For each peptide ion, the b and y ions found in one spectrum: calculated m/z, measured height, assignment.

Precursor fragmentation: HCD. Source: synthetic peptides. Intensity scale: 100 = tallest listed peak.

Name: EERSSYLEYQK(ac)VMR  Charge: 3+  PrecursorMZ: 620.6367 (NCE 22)
- 175.119 (I=29) = y1
- 259.092 (I=1) = b2
- 288.170 (I=6) = y4 2+
- 306.159 (I=43) = y2
- 352.200 (I=17) = y5 2+
- 376.664 (I=5) = b6 2+
- 405.228 (I=48) = y3
- 415.194 (I=3) = b3
- 433.206 (I=21) = b7 2+
- 433.731 (I=83) = y6 2+
- 497.727 (I=43) = b8 2+
- 498.253 (I=15) = y7 2+
- 554.795 (I=10) = y8 2+
- 575.333 (I=79) = y4
- 579.259 (I=24) = b9 2+
- 589.258 (I=5) = b5
- 643.288 (I=10) = b10 2+
- 703.392 (I=82) = y5
- 728.341 (I=49) = b11 2+
- 752.321 (I=56) = b6
- 777.875 (I=22) = b12 2+
- 801.409 (I=2) = y12 2+
- 843.396 (I=6) = b13 2+
- 865.405 (I=57) = b7
- 866.455 (I=97) = y6
- 994.448 (I=100) = b8
- 995.498 (I=57) = y7
- 1108.582 (I=2) = y8
- 1157.511 (I=15) = b9
- 1285.570 (I=8) = b10

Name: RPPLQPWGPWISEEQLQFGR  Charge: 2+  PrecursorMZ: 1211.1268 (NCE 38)
- 175.119 (I=89) = y1
- 232.140 (I=22) = y2
- 254.161 (I=22) = b2
- 379.209 (I=33) = y3
- 464.298 (I=44) = b4
- 507.267 (I=22) = y4
- 592.357 (I=100) = b5
- 608.325 (I=22) = b10 2+
- 620.352 (I=22) = y5
- 664.867 (I=22) = b11 2+
- 748.410 (I=78) = y6
- 875.489 (I=44) = b7
- 877.453 (I=67) = y7
- 932.510 (I=67) = b8
- 1093.527 (I=33) = y9
- 1133.076 (I=22) = y19 2+
- 1206.611 (I=22) = y10
- 1215.642 (I=33) = b10
- 1328.726 (I=33) = b11
- 1489.743 (I=22) = y12
- 1544.801 (I=11) = b13
- 1546.765 (I=22) = y13
- 1829.897 (I=11) = y15

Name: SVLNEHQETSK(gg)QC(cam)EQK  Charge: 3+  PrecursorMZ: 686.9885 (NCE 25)
- 147.113 (I=3) = y1
- 187.108 (I=24) = b2
- 275.171 (I=4) = y2
- 300.192 (I=5) = b3
- 404.214 (I=2) = y3
- 414.235 (I=1) = b4
- 467.724 (I=4) = y6 2+
- 511.240 (I=4) = y7 2+
- 543.277 (I=1) = b5
- 561.764 (I=3) = y8 2+
- 564.245 (I=6) = y4
- 680.336 (I=2) = b6
- 684.331 (I=3) = b11 2+
- 692.303 (I=9) = y5
- 748.360 (I=2) = b12 2+
- 758.844 (I=11) = y11 2+
- 808.395 (I=1) = b7
- 823.365 (I=10) = y12 2+
- 880.387 (I=36) = y13 2+
- 892.897 (I=3) = b14 2+
- 934.441 (I=4) = y6
- 936.929 (I=100) = y14 2+
- 937.437 (I=84) = b8
- 956.926 (I=4) = b15 2+
- 1021.473 (I=5) = y7
- 1038.485 (I=3) = b9
- 1122.521 (I=3) = y8
- 1125.517 (I=2) = b10
- 1251.563 (I=1) = y9

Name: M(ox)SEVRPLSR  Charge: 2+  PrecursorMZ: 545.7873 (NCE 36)
- 175.119 (I=45) = y1
- 235.075 (I=11) = b2
- 236.648 (I=2) = y4 2+
- 262.151 (I=5) = y2
- 314.698 (I=4) = y5 2+
- 364.117 (I=8) = b3
- 364.232 (I=100) = y6 2+
- 375.235 (I=3) = y3
- 428.754 (I=10) = y7 2+
- 463.186 (I=2) = b4
- 472.288 (I=79) = y4
- 619.287 (I=5) = b5
- 829.424 (I=3) = b7
- 856.500 (I=1) = y7
- 916.456 (I=5) = b8

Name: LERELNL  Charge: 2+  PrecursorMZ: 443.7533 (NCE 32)
- 132.102 (I=48) = y1
- 243.134 (I=12) = b2
- 246.145 (I=10) = y2
- 399.235 (I=18) = b3
- 528.278 (I=40) = b4
- 641.362 (I=64) = b5
- 644.373 (I=20) = y5
- 755.405 (I=100) = b6
- 773.415 (I=26) = y6

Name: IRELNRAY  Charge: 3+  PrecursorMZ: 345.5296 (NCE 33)
- 182.081 (I=59) = y1
- 253.118 (I=8) = y2
- 270.192 (I=50) = b2
- 391.735 (I=39) = b6 2+
- 399.235 (I=79) = b3
- 409.219 (I=39) = y3
- 461.249 (I=66) = y7 2+
- 512.319 (I=15) = b4
- 523.262 (I=100) = y4
- 626.362 (I=8) = b5
- 636.346 (I=12) = y5
- 765.389 (I=5) = y6

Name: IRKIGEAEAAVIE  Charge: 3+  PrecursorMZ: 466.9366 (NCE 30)
- 148.060 (I=86) = y1
- 261.145 (I=31) = y2
- 270.192 (I=4) = b2
- 349.221 (I=2) = b6 2+
- 384.740 (I=5) = b7 2+
- 398.287 (I=1) = b3
- 449.261 (I=11) = b8 2+
- 484.780 (I=43) = b9 2+
- 511.371 (I=4) = b4
- 520.298 (I=100) = b10 2+
- 568.393 (I=1) = b5
- 569.833 (I=33) = b11 2+
- 626.375 (I=2) = b12 2+
- 697.436 (I=5) = b6
- 768.473 (I=6) = b7
- 897.515 (I=4) = b8
- 968.552 (I=4) = b9
- 1039.589 (I=16) = b10
- 1138.658 (I=9) = b11

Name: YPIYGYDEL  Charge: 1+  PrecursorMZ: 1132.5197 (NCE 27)
- 261.123 (I=49) = b2
- 374.207 (I=100) = b3
- 376.171 (I=7) = y3
- 537.271 (I=63) = b4
- 539.235 (I=9) = y4
- 594.292 (I=57) = b5
- 596.256 (I=5) = y5
- 757.356 (I=35) = b6
- 759.320 (I=80) = y6
- 872.383 (I=67) = b7
- 969.456 (I=45) = y8
- 1001.425 (I=41) = b8